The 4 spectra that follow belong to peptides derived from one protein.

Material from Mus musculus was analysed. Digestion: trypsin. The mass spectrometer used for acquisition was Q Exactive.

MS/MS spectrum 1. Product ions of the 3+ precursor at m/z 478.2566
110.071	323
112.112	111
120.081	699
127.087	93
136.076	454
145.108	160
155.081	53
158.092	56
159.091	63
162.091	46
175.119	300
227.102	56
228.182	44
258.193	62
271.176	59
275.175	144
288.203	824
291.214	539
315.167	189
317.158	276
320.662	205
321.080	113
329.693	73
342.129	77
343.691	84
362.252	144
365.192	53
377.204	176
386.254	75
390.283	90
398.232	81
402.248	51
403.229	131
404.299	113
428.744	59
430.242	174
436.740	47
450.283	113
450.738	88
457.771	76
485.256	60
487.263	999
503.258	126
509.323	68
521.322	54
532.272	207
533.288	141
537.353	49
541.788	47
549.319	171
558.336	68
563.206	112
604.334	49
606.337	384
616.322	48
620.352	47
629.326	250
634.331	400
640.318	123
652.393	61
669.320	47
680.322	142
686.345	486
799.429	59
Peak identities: 175.12 y1 +R; 288.20 y2 +L; 403.23 y3 +D; 532.27 y4 +E; 629.33 y5 +P; 315.17 y5++; 686.35 y6 +G; 799.43 y7 +L; 616.32 y11++; 317.16 b2 +(+144.10)-GD; 430.24 b3 +L; 487.26 b4 +G; 634.33 b5 +F; 158.09 y1-NH3; 271.18 y2-NH3; 669.32 y6-NH3; 402.25 a3; 606.34 a5; 127.09 internal-GP-CO; 155.08 internal-GP; 227.10 internal-PE; 342.13 internal-PED; 120.08 immonium F; 145.11 tag ion
Candidates:
  (+144.10)-GDLGFLGPEDLR | very strong

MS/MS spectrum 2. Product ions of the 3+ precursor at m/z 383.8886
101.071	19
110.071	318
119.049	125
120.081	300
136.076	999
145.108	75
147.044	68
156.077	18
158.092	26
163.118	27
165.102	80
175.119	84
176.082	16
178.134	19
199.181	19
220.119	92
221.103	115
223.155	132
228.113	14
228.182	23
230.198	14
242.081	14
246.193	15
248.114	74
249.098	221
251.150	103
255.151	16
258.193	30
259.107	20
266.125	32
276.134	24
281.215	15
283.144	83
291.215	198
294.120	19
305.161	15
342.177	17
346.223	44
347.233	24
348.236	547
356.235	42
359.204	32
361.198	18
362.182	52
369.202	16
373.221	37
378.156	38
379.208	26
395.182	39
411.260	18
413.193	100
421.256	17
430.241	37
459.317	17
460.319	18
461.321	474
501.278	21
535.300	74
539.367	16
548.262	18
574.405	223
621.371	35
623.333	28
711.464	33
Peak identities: 291.22 y1 +K(+144.10); 348.24 y2 +G; 461.32 y3 +L; 574.41 y4 +L; 711.46 y5 +H; 356.24 y5++; 283.14 a2; 223.16 internal-HL-CO; 251.15 internal-HL; 266.13 internal-QH; 276.13 internal-FQ; 379.21 internal-QHL; 413.19 internal-FQH; 421.26 internal-HLLG; 101.07 immonium Q; 110.07 immonium H; 120.08 immonium F; 136.08 immonium Y; 145.11 tag ion
Candidates:
  YFQHLLGK(+144.10) | very strong

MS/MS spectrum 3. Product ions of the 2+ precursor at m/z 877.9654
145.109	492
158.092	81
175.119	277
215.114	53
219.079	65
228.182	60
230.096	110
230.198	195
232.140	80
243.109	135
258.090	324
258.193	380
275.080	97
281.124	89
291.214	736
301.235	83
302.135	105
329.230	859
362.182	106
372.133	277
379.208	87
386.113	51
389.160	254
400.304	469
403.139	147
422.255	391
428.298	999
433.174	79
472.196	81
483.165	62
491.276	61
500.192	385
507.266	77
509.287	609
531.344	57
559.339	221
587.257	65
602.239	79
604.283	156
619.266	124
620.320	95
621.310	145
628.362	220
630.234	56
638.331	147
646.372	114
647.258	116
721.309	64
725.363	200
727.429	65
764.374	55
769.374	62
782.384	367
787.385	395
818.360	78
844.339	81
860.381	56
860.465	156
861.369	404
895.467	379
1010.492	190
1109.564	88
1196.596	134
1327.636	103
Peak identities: 291.21 y1 +K(+144.10); 422.26 y2 +M; 509.29 y3 +S; 638.33 y4 +E; 725.36 y5 +S; 782.38 y6 +G; 895.47 y7 +L; 1010.49 y8 +D; 1109.56 y9 +V; 1196.60 y10 +S; 1327.64 y11 +M; 258.19 b1 +(+144.10)-L; 329.23 b2 +A; 428.30 b3 +V; 559.34 b4 +M; 646.37 b5 +S; 860.47 b7 +VD; 491.28 y3-H2O; 620.32 y4-H2O; 764.37 y6-H2O; 628.36 b5-H2O; 727.43 b6-H2O; 230.20 a1; 301.24 a2; 400.30 a3; 531.34 a4; 219.08 internal-MS; 302.14 internal-SVD; 433.17 internal-MSVD; 145.11 tag ion
Candidates:
  (+144.10)-LAVMSVDLGSESMK(+144.10) | very strong

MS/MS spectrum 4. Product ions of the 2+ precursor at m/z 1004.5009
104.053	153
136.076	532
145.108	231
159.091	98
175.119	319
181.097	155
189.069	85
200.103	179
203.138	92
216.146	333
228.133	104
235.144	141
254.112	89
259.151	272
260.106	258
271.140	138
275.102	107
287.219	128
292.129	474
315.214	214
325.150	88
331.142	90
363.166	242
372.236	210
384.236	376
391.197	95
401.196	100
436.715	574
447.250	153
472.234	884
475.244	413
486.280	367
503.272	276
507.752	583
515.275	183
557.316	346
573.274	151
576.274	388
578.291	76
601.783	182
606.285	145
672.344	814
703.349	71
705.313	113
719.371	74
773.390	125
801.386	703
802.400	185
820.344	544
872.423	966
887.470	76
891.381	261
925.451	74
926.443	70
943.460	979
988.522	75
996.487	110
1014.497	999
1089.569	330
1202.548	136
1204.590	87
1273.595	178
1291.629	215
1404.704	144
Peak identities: 203.14 y2 +AL; 259.15 b1 +(+144.10)-N; 372.24 b2 +I; 486.28 b3 +N; 557.32 b4 +A; 672.34 b5 +D; 801.39 b6 +E; 872.42 b7 +A; 943.46 b8 +A; 1014.50 b9 +A; 1202.55 b11 +MG; 1273.60 b12 +A; 925.45 b8-H2O; 996.49 b9-H2O; 773.39 a6; 189.07 internal-MG; 200.10 internal-QA; 228.13 internal-IN; 260.11 internal-AMG; 271.14 internal-QAA; 292.13 internal-YQ; 331.14 internal-AAMG; 363.17 internal-YQA; 391.20 internal-VYQ; 104.05 immonium M; 136.08 immonium Y; 145.11 tag ion
Candidates:
  (+144.10)-NINADEAAAMGAVYQAAAL | very strong

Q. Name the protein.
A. Hypoxia up-regulated protein 1 (Hyou1, Q9JKR6).

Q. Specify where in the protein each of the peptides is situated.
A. LAVMSVDLGSESMK (33-46), YFQHLLGK (99-106), NINADEAAAMGAVYQAAAL (408-426), GDLGFLGPEDLR (498-509).

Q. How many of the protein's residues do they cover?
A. In residues: 53 of 999, or 5%.